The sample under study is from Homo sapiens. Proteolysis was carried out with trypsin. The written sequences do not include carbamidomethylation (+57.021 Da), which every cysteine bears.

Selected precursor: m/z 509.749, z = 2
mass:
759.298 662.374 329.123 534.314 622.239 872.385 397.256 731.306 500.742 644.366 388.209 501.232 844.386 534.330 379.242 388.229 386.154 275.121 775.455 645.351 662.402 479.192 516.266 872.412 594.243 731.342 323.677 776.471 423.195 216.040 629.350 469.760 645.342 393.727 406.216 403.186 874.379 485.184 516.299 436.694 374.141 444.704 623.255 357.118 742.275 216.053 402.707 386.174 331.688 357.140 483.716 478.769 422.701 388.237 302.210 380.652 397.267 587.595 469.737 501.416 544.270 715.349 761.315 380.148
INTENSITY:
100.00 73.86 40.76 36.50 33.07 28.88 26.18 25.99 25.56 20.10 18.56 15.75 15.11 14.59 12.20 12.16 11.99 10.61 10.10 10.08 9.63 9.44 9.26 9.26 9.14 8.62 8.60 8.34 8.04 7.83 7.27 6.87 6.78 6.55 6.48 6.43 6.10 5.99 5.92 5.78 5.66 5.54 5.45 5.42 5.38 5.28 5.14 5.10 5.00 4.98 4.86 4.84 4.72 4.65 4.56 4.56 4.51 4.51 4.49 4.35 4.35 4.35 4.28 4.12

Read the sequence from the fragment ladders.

For the precursor at m/z 509.749 in charge state 2+, the neutral mass is 1017.483 Da.

y fragments, read from the C-terminus, starting with one water and one proton (19.018):
y 397.256: +378.238 = an open gap
y 534.314: +137.058 = H
y 662.374: +128.060 = Q
y 775.455: +113.081 = L/I
The gap from the last y ion to the whole peptide (MH+) is 243.04, which corresponds to Y(+79.97)

The b series goes from the N-terminus, and its starting value is a proton (1.007):
b 357.118: +356.111 = an open gap
b 485.184: +128.066 = Q
b 622.239: +137.055 = H
b 759.298: +137.059 = H
b 872.385: +113.087 = L/I
Delta (MH+ - H2O - last b): 128.10 = K

The match is Y[+79.9663]LQHHIK (calculated mass 1017.480 Da). Caveat: nothing in these steps tells L from I.

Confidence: confident
What each peak is:
759.298: b5
662.374: y5
329.123: a2
534.314: y4
622.239: b4
872.385: b6
397.256: y3
731.306: a5
500.742: prec-H2O++
388.209: int HHI
501.232: prec-NH3++
844.386: a6
379.242: y3-H2O
388.229: y6++
775.455: y6
645.351: y5-NH3
516.266: int LQHH
594.243: a4
216.040: a1
403.186: int QHH
485.184: b3
436.694: b6++
357.118: b2
742.275: b5-NH3
331.688: y5++
380.148: b5++